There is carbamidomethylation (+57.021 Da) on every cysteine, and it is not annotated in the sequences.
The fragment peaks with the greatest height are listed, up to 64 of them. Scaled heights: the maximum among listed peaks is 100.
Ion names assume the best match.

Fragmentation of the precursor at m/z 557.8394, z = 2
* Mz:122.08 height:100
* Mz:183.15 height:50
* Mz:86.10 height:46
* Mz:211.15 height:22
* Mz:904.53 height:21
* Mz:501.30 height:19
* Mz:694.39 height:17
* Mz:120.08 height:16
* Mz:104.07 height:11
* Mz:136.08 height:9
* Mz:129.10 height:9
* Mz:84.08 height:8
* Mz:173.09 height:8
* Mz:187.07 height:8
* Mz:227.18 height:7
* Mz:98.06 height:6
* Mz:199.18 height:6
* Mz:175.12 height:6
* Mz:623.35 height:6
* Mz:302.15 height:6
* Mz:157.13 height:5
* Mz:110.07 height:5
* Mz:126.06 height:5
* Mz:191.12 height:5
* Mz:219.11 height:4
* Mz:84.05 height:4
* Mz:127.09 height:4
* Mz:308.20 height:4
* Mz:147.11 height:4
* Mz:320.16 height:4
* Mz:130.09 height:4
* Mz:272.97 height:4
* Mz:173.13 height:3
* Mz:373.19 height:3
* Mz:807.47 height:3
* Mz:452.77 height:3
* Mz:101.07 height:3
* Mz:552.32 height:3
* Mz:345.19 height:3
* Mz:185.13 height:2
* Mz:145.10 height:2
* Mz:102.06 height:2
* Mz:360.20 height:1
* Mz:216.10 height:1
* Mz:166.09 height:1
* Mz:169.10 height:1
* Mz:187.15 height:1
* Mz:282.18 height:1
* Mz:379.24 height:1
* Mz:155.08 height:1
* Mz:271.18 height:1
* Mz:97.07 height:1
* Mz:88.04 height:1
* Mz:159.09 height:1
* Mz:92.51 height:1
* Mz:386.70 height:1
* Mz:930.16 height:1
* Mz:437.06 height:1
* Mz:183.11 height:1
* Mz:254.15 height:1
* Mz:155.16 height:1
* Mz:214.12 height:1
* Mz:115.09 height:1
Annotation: y1 (175.12); y4 (552.32); y5 (623.35); y6 (694.39); y7 (807.47); y8 (904.53); y8++ (452.77); y9++ (501.30); b2 (211.15); b3 (308.20); a2 (183.15); int. AT-CO (145.10); int. AT-H2O (155.08); int. IA-CO (157.13); int. AT (173.09); int. IA (185.13); int. PIA (282.18); int. PPIA (379.24); L/I immonium (86.10); Y immonium (136.08)
Proposed peptide: LPPIAATIYR (99%)
Elemental formula: C53H87N13O13
Error: +8.6 ppm
Backbone bonds with an ion: 7 of 9
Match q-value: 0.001
Residues whose order the peaks leave open: T7-Y9

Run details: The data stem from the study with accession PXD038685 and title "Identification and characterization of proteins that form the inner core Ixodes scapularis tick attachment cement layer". The study's record names Ixodes scapularis and Oryctolagus cuniculus. Recorded for this sample: extract: urea protein extract, trypsin digest. Peptides were generated by digestion with trypsin. MS used: Q Exactive HF.